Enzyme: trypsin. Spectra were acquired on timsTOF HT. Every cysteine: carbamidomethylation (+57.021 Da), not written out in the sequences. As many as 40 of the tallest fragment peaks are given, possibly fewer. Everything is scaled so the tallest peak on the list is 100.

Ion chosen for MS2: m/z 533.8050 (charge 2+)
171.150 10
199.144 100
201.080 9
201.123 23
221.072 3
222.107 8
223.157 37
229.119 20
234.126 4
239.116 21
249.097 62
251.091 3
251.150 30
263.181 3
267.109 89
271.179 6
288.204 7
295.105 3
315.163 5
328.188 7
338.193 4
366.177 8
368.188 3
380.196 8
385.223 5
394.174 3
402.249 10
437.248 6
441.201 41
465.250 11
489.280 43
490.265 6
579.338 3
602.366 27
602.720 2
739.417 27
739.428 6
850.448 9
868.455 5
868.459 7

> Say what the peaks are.
y2 +LR	288.204
y3 +N	402.249
y4 +S	489.280
y5 +L	602.366
y6 +H	739.417
y7 +E	868.459
b2 +VV	199.144
b3 +E	328.188
b4 +H	465.250
y2-NH3	271.179
y3-NH3	385.223
y7-H2O	850.448
a2	171.150
internal-VEH	366.177
internal-EHL	380.196

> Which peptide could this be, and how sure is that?
VVEHLSNLR
Assignment confidence: very strong

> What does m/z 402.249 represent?
The ion observed at m/z 402.249 is y3. It represents the last 3 residues (NLR), charge 1+.